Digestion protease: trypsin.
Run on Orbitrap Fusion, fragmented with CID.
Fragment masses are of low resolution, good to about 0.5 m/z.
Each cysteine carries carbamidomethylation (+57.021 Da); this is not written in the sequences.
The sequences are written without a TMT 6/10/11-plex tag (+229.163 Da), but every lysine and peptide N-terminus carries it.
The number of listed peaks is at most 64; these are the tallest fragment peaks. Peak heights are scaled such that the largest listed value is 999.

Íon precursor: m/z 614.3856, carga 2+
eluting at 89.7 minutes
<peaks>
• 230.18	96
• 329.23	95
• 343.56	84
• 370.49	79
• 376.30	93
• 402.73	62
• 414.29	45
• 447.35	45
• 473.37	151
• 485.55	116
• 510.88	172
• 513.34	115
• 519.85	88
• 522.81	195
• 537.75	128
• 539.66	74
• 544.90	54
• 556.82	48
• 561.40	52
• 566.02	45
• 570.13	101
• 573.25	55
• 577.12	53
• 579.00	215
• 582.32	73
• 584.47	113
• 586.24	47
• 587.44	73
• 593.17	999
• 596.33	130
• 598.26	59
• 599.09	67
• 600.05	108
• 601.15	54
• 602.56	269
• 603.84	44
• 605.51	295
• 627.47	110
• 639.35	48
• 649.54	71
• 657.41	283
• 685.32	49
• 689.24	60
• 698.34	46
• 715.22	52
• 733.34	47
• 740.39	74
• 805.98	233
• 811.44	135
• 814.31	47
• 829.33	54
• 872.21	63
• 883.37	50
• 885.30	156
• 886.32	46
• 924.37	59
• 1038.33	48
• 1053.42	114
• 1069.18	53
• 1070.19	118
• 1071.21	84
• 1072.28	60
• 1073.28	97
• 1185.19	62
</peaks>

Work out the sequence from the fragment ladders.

For the precursor at m/z 614.3856 in charge state 2+, the neutral mass is 1226.757 Da.

We read the y series from the C-terminus, starting from water plus a proton (19.018):
y(n) 715.22: +696.20 = a gap, not read here
y(n) 814.31: +99.09 = V
y(n) 885.30: +70.99 = A
MH+ - last y ion: 342.46 = L/I with the terminal +229.16

Here is the b series, read from the N-terminus and starting from a proton (1.007):
b2 414.29: +413.28 = a gap consistent with A + L/I, or P + S, after taking off the terminal +229.16
b3 513.34: +99.05 = V
b4 627.47: +114.13 = N
b5 740.39: +112.92 = L/I
b6 811.44: +71.05 = A
b7 924.37: +112.93 = L/I
b8 1053.42: +129.05 = E
Remainder from the last b ion to MH+ minus water: 156.33 = R

With a calculated mass of 1226.755 Da, IAVNIALER is the matched peptide. The ladders do not distinguish L from I.

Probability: 0.99
Marked peaks: 715.22 y6, 814.31 y7, 885.30 y8, 414.29 b2, 513.34 b3, 627.47 b4, 740.39 b5, 811.44 b6, 924.37 b7, 1053.42 b8, 698.34 y6-17, 605.51 parent-18^2+, 886.32 y8 isotope